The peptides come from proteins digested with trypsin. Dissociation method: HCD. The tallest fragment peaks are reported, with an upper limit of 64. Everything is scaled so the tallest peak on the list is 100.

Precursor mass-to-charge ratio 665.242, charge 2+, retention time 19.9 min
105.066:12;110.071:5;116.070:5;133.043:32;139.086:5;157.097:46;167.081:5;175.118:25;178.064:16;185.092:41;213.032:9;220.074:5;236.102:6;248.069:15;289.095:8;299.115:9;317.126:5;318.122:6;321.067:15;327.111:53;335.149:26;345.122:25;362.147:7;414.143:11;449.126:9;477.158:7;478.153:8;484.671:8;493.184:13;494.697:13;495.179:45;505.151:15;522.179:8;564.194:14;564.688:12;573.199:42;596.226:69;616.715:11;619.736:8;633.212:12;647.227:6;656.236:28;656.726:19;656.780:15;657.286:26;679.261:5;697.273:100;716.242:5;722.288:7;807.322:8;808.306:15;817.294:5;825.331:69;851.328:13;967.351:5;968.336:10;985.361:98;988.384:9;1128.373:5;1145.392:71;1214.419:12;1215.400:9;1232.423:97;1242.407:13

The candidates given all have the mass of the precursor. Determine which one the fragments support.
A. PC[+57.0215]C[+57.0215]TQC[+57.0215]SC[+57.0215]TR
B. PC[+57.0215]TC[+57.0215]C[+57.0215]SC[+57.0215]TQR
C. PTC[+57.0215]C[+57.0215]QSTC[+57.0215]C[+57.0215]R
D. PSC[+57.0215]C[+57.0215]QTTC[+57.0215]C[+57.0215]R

Which one? D, PSC[+57.0215]C[+57.0215]QTTC[+57.0215]C[+57.0215]R. In terms of matched b and y ions, the counts are 4 for A, 3 for B, 7 for C and 16 for D.

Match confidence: 99%
Annotated peaks: 697.273 -> y5; 985.361 -> y7; 1232.423 -> y9; 1145.392 -> y8; 596.226 -> y4; 825.331 -> y6; 327.111 -> b3-H2O; 157.097 -> a2; 495.179 -> y3; 573.199 -> y8++; 185.092 -> b2; 133.043 -> immonium C(cam); 656.236 -> parent-H2O++; 335.149 -> y2; 345.122 -> b3; 175.118 -> y1; 656.726 -> parent-NH3++; 808.306 -> y6-NH3; 321.067 -> int C[+57.0215]C[+57.0215]; 248.069 -> int SC[+57.0215]; 505.151 -> b4; 564.194 -> y8-H2O++; 493.184 -> y7++; 564.688 -> y8-NH3++; 1214.419 -> y9-H2O; 633.212 -> b5; 616.715 -> y9++; 968.336 -> y7-NH3; 1215.400 -> y9-NH3; 449.126 -> int C[+57.0215]C[+57.0215]Q; 289.095 -> int C[+57.0215]Q; 807.322 -> y6-H2O; 478.153 -> y3-NH3; 484.671 -> y7-NH3++; 477.158 -> a4; 318.122 -> y2-NH3; 716.242 -> b6-H2O; 967.351 -> y7-H2O; 167.081 -> b2-H2O; 220.074 -> int SC[+57.0215]-CO; 1128.373 -> y8-NH3; 317.126 -> a3; 679.261 -> y5-H2O; 817.294 -> b7-H2O